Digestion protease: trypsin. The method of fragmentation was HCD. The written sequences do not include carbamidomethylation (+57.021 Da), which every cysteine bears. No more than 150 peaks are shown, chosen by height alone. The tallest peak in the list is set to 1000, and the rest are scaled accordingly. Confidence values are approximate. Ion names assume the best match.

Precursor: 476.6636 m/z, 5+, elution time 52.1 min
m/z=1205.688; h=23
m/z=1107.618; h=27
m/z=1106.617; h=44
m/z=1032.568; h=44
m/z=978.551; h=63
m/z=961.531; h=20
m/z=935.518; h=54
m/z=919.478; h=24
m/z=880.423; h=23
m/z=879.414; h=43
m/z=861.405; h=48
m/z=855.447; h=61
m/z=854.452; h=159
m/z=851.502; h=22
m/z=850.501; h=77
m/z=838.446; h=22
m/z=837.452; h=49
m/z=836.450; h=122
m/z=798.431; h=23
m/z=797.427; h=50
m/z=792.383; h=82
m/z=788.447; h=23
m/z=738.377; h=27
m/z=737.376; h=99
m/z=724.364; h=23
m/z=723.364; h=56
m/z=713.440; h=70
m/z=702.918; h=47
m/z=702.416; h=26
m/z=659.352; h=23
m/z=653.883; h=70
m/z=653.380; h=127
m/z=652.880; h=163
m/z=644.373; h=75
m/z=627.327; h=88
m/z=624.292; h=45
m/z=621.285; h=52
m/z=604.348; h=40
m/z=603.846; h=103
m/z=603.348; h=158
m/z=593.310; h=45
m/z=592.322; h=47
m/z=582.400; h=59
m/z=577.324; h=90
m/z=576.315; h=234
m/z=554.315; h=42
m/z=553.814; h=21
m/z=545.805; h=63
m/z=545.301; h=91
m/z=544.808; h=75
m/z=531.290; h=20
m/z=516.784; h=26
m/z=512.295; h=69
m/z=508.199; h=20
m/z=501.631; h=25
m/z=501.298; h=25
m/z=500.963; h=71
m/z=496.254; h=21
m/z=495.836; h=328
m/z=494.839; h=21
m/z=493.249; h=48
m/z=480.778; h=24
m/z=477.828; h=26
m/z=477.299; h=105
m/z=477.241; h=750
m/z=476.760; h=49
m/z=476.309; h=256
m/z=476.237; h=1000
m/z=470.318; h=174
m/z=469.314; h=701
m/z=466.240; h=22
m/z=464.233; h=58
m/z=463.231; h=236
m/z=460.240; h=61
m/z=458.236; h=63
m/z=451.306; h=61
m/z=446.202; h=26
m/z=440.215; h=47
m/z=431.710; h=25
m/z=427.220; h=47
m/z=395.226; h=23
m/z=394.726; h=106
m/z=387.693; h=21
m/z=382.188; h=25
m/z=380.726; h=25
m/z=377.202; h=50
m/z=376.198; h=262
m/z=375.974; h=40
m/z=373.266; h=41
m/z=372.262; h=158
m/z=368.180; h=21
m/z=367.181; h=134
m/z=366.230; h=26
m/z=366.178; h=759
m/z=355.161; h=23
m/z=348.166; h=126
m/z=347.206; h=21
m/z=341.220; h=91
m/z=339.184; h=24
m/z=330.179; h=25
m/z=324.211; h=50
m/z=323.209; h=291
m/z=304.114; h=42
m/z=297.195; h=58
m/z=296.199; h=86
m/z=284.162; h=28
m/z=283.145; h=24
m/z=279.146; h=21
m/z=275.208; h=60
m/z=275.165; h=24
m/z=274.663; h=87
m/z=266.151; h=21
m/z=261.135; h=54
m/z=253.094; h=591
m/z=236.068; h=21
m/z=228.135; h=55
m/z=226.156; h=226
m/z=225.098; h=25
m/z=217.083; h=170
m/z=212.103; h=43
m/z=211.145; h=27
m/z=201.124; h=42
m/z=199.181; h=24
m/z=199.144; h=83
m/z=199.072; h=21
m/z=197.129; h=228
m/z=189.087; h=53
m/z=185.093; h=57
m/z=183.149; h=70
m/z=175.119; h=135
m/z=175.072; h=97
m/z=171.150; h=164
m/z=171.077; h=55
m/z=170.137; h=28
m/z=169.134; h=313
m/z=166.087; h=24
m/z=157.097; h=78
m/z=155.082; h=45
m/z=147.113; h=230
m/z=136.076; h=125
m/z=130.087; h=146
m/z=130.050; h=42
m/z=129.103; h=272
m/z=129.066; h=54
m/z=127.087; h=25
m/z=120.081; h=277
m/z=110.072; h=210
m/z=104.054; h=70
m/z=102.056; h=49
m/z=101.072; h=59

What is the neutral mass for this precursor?
Result 2378.282 Da; calc: (m/z − 1.00728) × 5.

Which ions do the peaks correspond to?
m/z 147.113: y1 +K
m/z 275.208: y2 +K
m/z 372.262: y3 +P
m/z 469.314: y4 +P
m/z 582.400: y5 +L
m/z 713.440: y6 +M
m/z 850.501: y7 +H
m/z 978.551: y8 +Q
m/z 1106.617: y9 +Q
m/z 553.814: y9++
m/z 1205.688: y10 +V
m/z 603.348: y10++
m/z 652.880: y11++ +V
m/z 702.416: y12++ +V
m/z 500.963: y13+++ +P
m/z 253.094: b2 +DH
m/z 366.178: b3 +I
m/z 463.231: b4 +P
m/z 576.315: b5 +I
m/z 339.184: b6++ +T
m/z 792.383: b7 +D
m/z 440.215: b8++ +S
m/z 129.103: y1-H2O
m/z 130.087: y1-NH3
m/z 451.306: y4-H2O
m/z 961.531: y8-NH3
m/z 545.301: y9-NH3++
m/z 644.373: y11-NH3++
m/z 348.166: b3-H2O
m/z 659.352: b6-H2O
m/z 330.179: b6-H2O++
m/z 387.693: b7-H2O++
m/z 861.405: b8-H2O
m/z 225.098: a2
m/z 157.097: int SP-CO
m/z 169.134: int PV-CO
m/z 171.150: int VV-CO
m/z 183.149: int IP-CO
m/z 185.093: int SP
m/z 189.087: int TD-CO
m/z 197.129: int PV
m/z 199.072: int TD-H2O
m/z 199.144: int VV
m/z 211.145: int IP
m/z 217.083: int TD
m/z 226.156: int PK
m/z 228.135: int VQ
m/z 266.151: int SPV-H2O
m/z 284.162: int SPV
m/z 296.199: int PVV
m/z 304.114: int TDS
m/z 323.209: int PPK
m/z 427.220: int PITD
m/z 493.249: int VQQH
m/z 101.072: Imm-Q
m/z 104.054: Imm-M
m/z 110.072: Imm-H
m/z 170.137: int PV-CO 13C
m/z 324.211: int PPK 13C
m/z 367.181: b3 13C
m/z 368.180: b3 13C2
m/z 373.266: y3 13C
m/z 464.233: b4 13C
m/z 470.318: y4 13C
m/z 501.298: y13+++ 13C
m/z 501.631: y13+++ 13C2
m/z 545.805: y9-NH3++ 13C
m/z 603.846: y10++ 13C
m/z 604.348: y10++ 13C2
m/z 653.380: y11++ 13C
m/z 653.883: y11++ 13C2
m/z 851.502: y7 13C
m/z 1107.618: y9 13C

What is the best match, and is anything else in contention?
DHIPITDSPVVVQQHMLPPKK, 99%

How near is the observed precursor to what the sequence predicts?
The calculated m/z equals 476.6629; accordingly, the error equals +1.5 ppm.